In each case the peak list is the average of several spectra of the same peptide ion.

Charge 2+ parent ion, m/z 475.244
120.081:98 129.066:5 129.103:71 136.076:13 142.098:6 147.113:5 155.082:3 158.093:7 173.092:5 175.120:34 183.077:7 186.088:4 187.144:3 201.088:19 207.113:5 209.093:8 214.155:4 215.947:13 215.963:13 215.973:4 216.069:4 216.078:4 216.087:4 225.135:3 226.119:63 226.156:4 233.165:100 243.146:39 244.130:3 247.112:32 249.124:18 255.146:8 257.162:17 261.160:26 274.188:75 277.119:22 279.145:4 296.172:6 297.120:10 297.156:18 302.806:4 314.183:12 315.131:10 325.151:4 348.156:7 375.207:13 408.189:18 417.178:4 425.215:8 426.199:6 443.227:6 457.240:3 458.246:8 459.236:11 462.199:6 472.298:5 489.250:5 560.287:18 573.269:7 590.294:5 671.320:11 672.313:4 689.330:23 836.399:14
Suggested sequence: IFEANKPM
Probability correct: 0.99
Not ruled out: nothing close
Mods: none | Formula: C43H68N10O12S | Theoretical neutral mass: 948.4739 Da | Intensity explained: 40% | Source protein: Potassium binding protein Kbp (kbp, P0ADE6) | Protein positions: 124-131 | Stretches of unproven order: P7-M8
Matched peaks:
120.081 98 immonium F
129.066 5 n/a
129.103 71 n/a
136.076 13 n/a
142.098 6 n/a
147.113 5 n/a
155.082 3 n/a
158.093 7 n/a
173.092 5 n/a
175.120 34 n/a
183.077 7 n/a
186.088 4 n/a
187.144 3 n/a
201.088 19 n/a
207.113 5 n/a
209.093 8 n/a
214.155 4 n/a
215.947 13 n/a
215.963 13 n/a
215.973 4 n/a
216.069 4 n/a
216.078 4 n/a
216.087 4 n/a
225.135 3 n/a
226.119 63 n/a
226.156 4 n/a
233.165 100 a2
243.146 39 n/a
244.130 3 n/a
247.112 32 y2
249.124 18 n/a
255.146 8 n/a
257.162 17 n/a
261.160 26 b2
274.188 75 n/a
277.119 22 n/a
279.145 4 n/a
296.172 6 n/a
297.120 10 internal EAN-H2O
297.156 18 n/a
302.806 4 n/a
314.183 12 internal ANK
315.131 10 internal EAN
325.151 4 n/a
348.156 7 internal FEA
375.207 13 y3
408.189 18 n/a
417.178 4 n/a
425.215 8 n/a
426.199 6 n/a
443.227 6 b4-H2O
457.240 3 n/a
458.246 8 n/a
459.236 11 n/a
462.199 6 internal FEAN
472.298 5 n/a
489.250 5 y4
560.287 18 y5
573.269 7 n/a
590.294 5 n/a
671.320 11 y6-H2O
672.313 4 y6-H2O isotope
689.330 23 y6
836.399 14 y7

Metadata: In terms of species, the sample is from Escherichia coli. Fragmentation: HCD.